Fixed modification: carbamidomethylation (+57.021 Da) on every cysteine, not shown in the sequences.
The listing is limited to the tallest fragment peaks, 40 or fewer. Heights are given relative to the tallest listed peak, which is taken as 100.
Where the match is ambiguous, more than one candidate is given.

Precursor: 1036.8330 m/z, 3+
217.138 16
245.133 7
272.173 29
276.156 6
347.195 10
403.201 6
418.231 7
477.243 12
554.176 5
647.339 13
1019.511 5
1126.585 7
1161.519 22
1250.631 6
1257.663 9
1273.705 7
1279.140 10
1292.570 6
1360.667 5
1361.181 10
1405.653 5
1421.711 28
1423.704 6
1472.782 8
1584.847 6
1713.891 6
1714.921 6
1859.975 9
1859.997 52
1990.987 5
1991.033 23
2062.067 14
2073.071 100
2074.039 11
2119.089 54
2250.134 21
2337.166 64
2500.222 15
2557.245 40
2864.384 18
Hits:
- LMGSYGYSMGAMPTTFRPGETLIGTAAAEK	99%
Theoretical neutral mass: 3107.4766 Da
Protein match: histidine kinase (rcsC, A0ABY3YXY5)
Protein positions: 1174-1203
Protein's organism: Streptomyces rimosus
Precursor neutral mass: 3107.477 Da
Order taken from the database: L1-M2, G3-S4, P13-R17, P18-I23, G24-A26, E29-K30
Assigned peaks:
217.138 16 a2
245.133 7 b2
272.173 29 n/a
276.156 6 y2
347.195 10 y3
403.201 6 n/a
418.231 7 y4
477.243 12 n/a
554.176 5 n/a
647.339 13 y7
1019.511 5 n/a
1126.585 7 n/a
1161.519 22 n/a
1250.631 6 y24^2+
1257.663 9 y13
1273.705 7 n/a
1279.140 10 y25^2+
1292.570 6 n/a
1360.667 5 y26^2+
1361.181 10 n/a
1405.653 5 n/a
1421.711 28 n/a
1423.704 6 n/a
1472.782 8 n/a
1584.847 6 n/a
1713.891 6 n/a
1714.921 6 n/a
1859.975 9 n/a
1859.997 52 y18
1990.987 5 n/a
1991.033 23 y19
2062.067 14 y20
2073.071 100 n/a
2074.039 11 n/a
2119.089 54 y21
2250.134 21 y22
2337.166 64 y23
2500.222 15 y24
2557.245 40 y25
2864.384 18 y28

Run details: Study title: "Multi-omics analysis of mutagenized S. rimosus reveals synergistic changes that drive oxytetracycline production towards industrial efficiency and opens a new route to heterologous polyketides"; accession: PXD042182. The sample under study is from Streptomyces rimosus subsp. rimosus. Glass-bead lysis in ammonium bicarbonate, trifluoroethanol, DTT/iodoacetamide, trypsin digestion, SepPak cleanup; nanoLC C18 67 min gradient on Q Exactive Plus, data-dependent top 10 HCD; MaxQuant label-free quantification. Recorded for this sample: material: cells. The sample was digested using trypsin. Fragment m/z values are singly charged equivalents where a charge could be assigned, and as recorded otherwise.